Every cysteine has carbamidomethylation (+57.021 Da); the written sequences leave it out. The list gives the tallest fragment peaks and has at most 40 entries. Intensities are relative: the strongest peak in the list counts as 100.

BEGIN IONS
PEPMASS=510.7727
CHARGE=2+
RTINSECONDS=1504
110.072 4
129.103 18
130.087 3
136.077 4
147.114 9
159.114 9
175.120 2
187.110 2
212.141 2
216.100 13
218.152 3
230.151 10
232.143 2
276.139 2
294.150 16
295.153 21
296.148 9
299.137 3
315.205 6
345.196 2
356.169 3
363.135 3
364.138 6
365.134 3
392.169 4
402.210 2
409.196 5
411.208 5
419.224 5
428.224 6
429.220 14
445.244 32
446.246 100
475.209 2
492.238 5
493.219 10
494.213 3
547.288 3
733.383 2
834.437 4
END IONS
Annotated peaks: 129.10 y1-H2O, 130.09 y1-NH3, 147.11 y1, 159.11 a2, 187.11 b2, 218.15 y2, 547.29 y6, 733.38 y8, 834.44 y9
Potential peptides:
  SVTSVSNAGAK (90%)
PTMs: none
Calculated mass: 1019.5247 Da
Error: +6.0 ppm
Cleavages seen: 5 of 10
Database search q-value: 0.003
Neutral mass: 1019.531 Da

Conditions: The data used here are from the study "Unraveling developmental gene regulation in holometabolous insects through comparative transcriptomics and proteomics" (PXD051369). The sample was taken from Bombyx mori. Experimental condition: material: whole animal; time: egg, freshly laid (white); stage: egg. enzyme=trypsin. Spectra from Orbitrap Exploris 480, fragmentation method HCD.